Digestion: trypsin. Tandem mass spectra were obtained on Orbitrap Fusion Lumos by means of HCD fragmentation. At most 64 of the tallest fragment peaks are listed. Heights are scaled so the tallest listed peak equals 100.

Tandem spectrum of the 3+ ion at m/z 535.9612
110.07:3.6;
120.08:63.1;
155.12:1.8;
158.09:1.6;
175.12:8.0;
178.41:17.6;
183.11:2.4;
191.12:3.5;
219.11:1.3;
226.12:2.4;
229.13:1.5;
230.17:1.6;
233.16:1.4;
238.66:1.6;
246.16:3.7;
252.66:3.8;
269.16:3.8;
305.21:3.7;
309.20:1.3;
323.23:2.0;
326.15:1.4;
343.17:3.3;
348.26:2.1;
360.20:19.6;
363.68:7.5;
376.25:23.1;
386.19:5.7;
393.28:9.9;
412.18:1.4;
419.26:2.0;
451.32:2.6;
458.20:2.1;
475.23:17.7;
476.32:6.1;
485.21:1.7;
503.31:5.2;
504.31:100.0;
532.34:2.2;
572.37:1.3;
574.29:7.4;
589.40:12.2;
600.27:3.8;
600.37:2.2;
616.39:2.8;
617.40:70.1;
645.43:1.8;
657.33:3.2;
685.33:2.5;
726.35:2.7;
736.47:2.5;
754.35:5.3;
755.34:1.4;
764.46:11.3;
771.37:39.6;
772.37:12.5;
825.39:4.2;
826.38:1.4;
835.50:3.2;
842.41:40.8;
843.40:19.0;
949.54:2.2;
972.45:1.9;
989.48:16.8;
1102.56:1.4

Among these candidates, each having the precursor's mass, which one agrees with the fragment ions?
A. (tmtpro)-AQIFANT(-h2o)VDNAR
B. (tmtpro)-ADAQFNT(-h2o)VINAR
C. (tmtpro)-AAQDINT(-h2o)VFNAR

A, (tmtpro)-AQIFANT(-h2o)VDNAR. b and y ion matches: 17 for A, 4 for B and 4 for C.

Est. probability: 0.90
Identified fragments:
120.08,immonium F
155.12,internal T(-h2o)V-CO
158.09,y1-NH3
175.12,y1
183.11,internal T(-h2o)V
191.12,internal FA-CO
219.11,internal FA
229.13,y2-NH3
246.16,y2
305.21,intact tag
343.17,y3-NH3
348.26,a1
360.20,y3
376.25,b1
386.19,y7^2+
412.18,internal NT(-h2o)VD
458.20,y4-NH3
475.23,y4
476.32,a2
504.31,b2
574.29,y5
589.40,a3
600.37,b3-NH3
617.40,b3
657.33,y6
736.47,a4
754.35,y7-NH3
764.46,b4
771.37,y7
825.39,y8-NH3
835.50,b5
842.41,y8
949.54,b6
972.45,y9-NH3
989.48,y9
1102.56,y10